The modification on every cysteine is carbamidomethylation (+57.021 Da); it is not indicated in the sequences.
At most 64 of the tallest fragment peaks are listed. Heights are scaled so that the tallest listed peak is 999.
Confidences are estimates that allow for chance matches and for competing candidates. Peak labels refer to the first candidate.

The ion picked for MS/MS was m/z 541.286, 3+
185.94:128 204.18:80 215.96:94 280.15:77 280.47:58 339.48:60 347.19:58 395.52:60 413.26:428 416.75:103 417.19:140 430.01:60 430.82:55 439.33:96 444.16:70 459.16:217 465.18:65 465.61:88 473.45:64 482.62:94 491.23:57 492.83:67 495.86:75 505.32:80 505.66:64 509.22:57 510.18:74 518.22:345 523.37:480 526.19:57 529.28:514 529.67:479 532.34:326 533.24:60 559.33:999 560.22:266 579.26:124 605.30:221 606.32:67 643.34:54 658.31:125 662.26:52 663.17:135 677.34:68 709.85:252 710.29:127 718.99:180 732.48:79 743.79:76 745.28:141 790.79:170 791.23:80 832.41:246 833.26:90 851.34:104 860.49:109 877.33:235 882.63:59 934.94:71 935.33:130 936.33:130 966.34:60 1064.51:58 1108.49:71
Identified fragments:
b2 or b4++	185.94
y5++	280.15
y3	347.19
y8++	417.19
b9++	439.33
y4-H2O	444.16
y9++	473.45
b10++	482.62
b11-H2O++	523.37
b11++	532.34
y5	559.33
y5 iso1	560.22
y6	658.31
b7	677.34
y14-H2O++	709.85
y14++	718.99
y7	745.28
y8	832.41
y8 iso1	833.26
b9	877.33
y10	1108.49
Rank 1: GKPSGSYLSSVPDISK
Match confidence: almost certain
Other candidates: nothing close
Modifications: none; Formula: C71H116N18O25; Monoisotopic mass: 1620.8359 Da; Bonds covered: 8 of 15; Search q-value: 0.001; Source protein: PRIT domain-containing protein (A0AAU7BBB6); Order taken from the database: G1-K2, P3-S6, P12-D13, I14-K16

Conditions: The sample analysed here came from Dyscophus guineti. Experimental condition: time: adult. Digestion of the proteins employed trypsin. Tandem mass spectra were obtained on Q Exactive. Fragment tolerance: 0.5 m/z.